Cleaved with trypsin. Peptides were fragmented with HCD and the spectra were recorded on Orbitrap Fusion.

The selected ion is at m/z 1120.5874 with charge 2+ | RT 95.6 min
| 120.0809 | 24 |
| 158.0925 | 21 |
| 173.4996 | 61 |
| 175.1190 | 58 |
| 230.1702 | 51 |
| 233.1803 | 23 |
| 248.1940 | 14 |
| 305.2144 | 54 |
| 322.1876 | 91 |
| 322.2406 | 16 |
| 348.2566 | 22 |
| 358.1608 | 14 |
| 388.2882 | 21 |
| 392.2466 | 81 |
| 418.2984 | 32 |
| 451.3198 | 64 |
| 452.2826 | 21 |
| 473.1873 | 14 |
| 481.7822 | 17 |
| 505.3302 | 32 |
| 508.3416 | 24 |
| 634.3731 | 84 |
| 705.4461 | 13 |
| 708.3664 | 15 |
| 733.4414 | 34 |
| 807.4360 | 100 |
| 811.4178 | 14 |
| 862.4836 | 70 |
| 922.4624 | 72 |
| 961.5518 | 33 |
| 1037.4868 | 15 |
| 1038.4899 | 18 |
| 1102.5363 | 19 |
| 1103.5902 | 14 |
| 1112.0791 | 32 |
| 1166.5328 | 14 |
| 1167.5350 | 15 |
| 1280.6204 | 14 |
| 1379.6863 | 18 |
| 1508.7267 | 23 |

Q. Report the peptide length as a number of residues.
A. Length: 17 residues.

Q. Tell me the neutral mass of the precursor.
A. 2239.160 Da, which is the difference m/z − 1.00728 multiplied by 2.

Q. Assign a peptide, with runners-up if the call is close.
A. (tmtpro)-SLEVEVLEDDVSAVEFR
How sure: 99%
Runners-up: none found

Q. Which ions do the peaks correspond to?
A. 175.1190 is y1 +R, 322.1876 is y2 +F, 708.3664 is y6, 807.4360 is y7 +V, 922.4624 is y8 +D, 1037.4868 is y9 +D, 1166.5328 is y10 +E, 392.2466 is b1 +(tmtpro)-S, 505.3302 is b2 +L, 634.3731 is b3 +E, 733.4414 is b4 +V, 862.4836 is b5 +E, 961.5518 is b6 +V, 158.0925 is y1-NH3, 705.4461 is a4, 1112.0791 is precursor-NH3^2+, 358.1608 is int(EVE), 473.1873 is int(LEDD), 120.0809 is immonium F, 305.2144 is intact tag, 1038.4899 is y9 isotope, 1167.5350 is y10 isotope

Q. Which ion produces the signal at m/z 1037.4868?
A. m/z 1037.4868 = y9; the last 9 residues (DDVSAVEFR), charge 1+.

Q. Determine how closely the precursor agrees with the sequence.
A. From the calculated m/z, 1120.5845, an error of +2.6 ppm follows.